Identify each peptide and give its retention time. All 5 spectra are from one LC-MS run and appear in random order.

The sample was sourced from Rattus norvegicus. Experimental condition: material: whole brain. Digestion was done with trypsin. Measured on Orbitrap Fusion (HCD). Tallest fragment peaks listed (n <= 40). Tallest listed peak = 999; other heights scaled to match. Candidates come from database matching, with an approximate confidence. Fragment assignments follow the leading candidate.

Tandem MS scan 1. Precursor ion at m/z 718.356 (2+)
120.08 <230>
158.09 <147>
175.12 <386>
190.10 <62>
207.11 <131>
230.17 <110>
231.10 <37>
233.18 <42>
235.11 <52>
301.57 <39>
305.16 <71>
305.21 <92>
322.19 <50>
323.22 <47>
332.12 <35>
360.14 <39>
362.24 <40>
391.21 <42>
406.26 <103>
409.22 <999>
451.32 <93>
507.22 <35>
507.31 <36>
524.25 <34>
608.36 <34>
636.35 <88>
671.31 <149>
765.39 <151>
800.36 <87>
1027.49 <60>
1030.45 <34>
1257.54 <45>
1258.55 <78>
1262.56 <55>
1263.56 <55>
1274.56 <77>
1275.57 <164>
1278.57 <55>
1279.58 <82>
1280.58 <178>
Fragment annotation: 120.08 imm(F) | 158.09 y1-NH3 | 175.12 y1 | 207.11 internal SF-CO | 231.10 internal TE | 235.11 internal SF | 305.16 y2-NH3 | 305.21 cleaved tag | 322.19 y2 | 360.14 internal TEE | 391.21 y3-H2O | 406.26 b1 | 409.22 y3 | 507.22 y4-NH3 | 507.31 b2 | 524.25 y4 | 608.36 a3 | 636.35 b3 | 671.31 y5 | 765.39 b4 | 800.36 y6 | 1027.49 b6 | 1030.45 y8
Peptide: (tmtpro)-TTEEFDSFR
Estimated probability: 0.99
Elution time: 36.9 minutes

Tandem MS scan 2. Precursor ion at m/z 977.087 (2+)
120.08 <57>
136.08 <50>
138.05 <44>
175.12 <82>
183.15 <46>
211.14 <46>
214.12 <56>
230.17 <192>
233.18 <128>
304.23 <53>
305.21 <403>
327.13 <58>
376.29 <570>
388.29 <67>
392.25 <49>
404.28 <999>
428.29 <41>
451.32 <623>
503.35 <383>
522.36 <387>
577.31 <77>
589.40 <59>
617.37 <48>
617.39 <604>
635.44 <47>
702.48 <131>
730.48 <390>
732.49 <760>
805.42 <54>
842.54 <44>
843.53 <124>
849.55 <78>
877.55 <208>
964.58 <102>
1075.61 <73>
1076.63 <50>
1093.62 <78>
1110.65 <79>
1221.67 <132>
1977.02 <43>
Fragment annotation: 120.08 imm(F) | 183.15 internal PL-CO | 211.14 internal PL | 214.12 internal VN | 305.21 cleaved tag | 376.29 a1 | 404.28 b1 | 451.32 y1 | 503.35 b2 | 522.36 y2 | 589.40 a3 | 617.39 b3 | 635.44 y3 | 702.48 a4 | 730.48 b4 | 732.49 y4 | 843.53 y5-NH3 | 849.55 a5 | 877.55 b5 | 964.58 b6 | 1075.61 b7-H2O | 1076.63 y7 | 1093.62 b7 | 1221.67 b8
Peptide: (tmtpro)-VVNLFSEQPLAK(tmtpro)
Estimated probability: 0.99
Elution time: 78.7 minutes

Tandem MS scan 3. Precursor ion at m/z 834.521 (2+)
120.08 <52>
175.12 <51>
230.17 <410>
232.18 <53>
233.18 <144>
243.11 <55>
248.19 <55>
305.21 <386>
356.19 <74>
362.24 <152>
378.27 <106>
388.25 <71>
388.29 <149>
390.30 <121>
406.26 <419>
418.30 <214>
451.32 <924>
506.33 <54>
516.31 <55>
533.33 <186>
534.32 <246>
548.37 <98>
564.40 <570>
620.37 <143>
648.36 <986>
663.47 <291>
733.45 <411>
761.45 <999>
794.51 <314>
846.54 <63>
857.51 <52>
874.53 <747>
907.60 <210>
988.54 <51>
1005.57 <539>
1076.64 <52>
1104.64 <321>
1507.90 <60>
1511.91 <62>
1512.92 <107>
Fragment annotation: 243.11 internal QN | 305.21 cleaved tag | 356.19 internal QNI | 378.27 a1 | 406.26 b1 | 451.32 y1 | 506.33 a2 | 516.31 b2-H2O | 534.32 b2 | 564.40 y2 | 620.37 a3 | 648.36 b3 | 663.47 y3 | 733.45 a4 | 761.45 b4 | 794.51 y4 | 846.54 a5 | 857.51 b5-NH3 | 874.53 b5 | 907.60 y5 | 988.54 b6-NH3 | 1005.57 b6 | 1076.64 a7 | 1104.64 b7
Peptide: (tmtpro)-TQNIIMVLK(tmtpro)
Estimated probability: 0.99
Elution time: 72.7 minutes

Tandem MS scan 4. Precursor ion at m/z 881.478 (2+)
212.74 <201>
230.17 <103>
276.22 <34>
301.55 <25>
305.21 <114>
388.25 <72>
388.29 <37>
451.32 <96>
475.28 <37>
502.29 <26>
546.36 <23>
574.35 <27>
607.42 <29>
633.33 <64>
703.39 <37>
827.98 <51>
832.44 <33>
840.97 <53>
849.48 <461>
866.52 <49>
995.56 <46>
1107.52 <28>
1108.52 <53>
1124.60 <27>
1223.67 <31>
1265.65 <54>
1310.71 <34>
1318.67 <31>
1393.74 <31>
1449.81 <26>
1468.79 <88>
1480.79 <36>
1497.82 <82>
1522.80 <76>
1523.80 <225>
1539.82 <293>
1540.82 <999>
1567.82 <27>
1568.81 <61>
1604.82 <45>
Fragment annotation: 305.21 cleaved tag | 451.32 y1 | 475.28 b2-CH4SO | 574.35 b3-CH4SO | 607.42 y2 | 703.39 b4-CH4SO | 832.44 b5-CH4SO | 849.48 precursor-CH4SO++ | 866.52 y4 | 995.56 y5 | 1124.60 y6 | 1223.67 y7 | 1310.71 y8
Peptide: (tmtpro)-M(ox)SVEEVC(cam)RK(tmtpro)
Estimated probability: 0.99
Elution time: 25.0 minutes

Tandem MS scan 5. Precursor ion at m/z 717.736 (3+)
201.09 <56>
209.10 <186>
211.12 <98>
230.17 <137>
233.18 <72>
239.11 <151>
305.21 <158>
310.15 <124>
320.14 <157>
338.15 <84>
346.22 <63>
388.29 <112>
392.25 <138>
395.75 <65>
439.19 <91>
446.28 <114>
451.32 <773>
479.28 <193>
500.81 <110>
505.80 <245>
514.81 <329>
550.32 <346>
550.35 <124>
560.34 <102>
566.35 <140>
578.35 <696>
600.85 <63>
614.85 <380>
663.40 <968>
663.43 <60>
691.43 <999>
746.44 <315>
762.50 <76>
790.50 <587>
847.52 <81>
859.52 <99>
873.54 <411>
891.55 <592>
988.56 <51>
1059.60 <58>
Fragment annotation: 201.09 internal AE | 209.10 internal HA | 211.12 internal TH-CO | 239.11 internal TH | 305.21 cleaved tag | 310.15 internal THA | 320.14 internal HAE-H2O | 338.15 internal HAE | 392.25 b1 | 439.19 internal THAE | 451.32 y1 | 479.28 b2 | 505.80 b7-H2O++ | 514.81 b7++ | 550.32 b8++ | 550.35 a3 | 560.34 b3-H2O | 566.35 y2 | 578.35 b3 | 614.85 b9++ | 663.40 y3 | 663.43 a4 | 691.43 b4 | 746.44 y4-CH4SO | 762.50 a5 | 790.50 b5 | 859.52 y5-CH4SO | 873.54 b6-H2O | 891.55 b6 | 988.56 y6-CH4SO | 1059.60 y7-CH4SO
Peptide: (tmtpro)-SSVLVTHAELM(ox)PDK(tmtpro)
Estimated probability: 0.99
Elution time: 44.0 minutes